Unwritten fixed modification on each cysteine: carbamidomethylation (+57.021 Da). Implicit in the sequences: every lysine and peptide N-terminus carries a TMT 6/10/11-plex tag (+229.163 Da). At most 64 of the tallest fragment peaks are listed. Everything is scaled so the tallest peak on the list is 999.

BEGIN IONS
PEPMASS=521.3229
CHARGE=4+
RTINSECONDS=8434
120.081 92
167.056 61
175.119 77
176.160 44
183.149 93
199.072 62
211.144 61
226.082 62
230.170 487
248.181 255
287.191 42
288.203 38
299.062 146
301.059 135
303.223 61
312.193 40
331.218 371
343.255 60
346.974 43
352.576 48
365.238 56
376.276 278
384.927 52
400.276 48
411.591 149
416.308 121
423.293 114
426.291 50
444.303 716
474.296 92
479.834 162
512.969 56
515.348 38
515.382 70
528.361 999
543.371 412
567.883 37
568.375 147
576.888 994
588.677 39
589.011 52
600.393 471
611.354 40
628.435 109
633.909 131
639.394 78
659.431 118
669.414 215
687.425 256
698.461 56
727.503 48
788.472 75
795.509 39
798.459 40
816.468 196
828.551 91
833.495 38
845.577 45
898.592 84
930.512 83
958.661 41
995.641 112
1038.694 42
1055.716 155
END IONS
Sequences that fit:
* TLVGSENPPLTVIRK 99%
Elemental formula: C88[13C]8H166N22[15N]2O26 | Precursor error: +0.5 ppm | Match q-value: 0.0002 | Order not fixed by the main ion series: T11-R14
Annotation: PL-28 internal = 183.149, PL internal = 211.144, tag ion = 230.170, a1 = 303.223, PLT internal = 312.193, b1 = 331.218, y7(3+) = 352.576, y1 = 376.276, y8(3+) = 384.927, a2 = 416.308, y5(2+) = 423.293, b2-18 = 426.291, b2 = 444.303, y6(2+) = 479.834, y2-17 = 515.348, y7(2+) = 528.361, b3 = 543.371, y8-18(2+) = 567.883, y8-17(2+) = 568.375, y8(2+) = 576.888, b4 = 600.393, y3-17 = 628.435, y9(2+) = 633.909, a5 = 659.431, b5-18 = 669.414, b5 = 687.425, y4-17 = 727.503, a6 = 788.472, b6-18 = 798.459, b6 = 816.468, y5-17 = 828.551, y5 = 845.577, b7 = 930.512, y6 = 958.661, y7-17 = 1038.694, y7 = 1055.716

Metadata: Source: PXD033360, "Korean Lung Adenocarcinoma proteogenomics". The sample under study is from Homo sapiens. The proteins had been digested by trypsin. Precursors were fragmented using HCD; instrument: Q Exactive.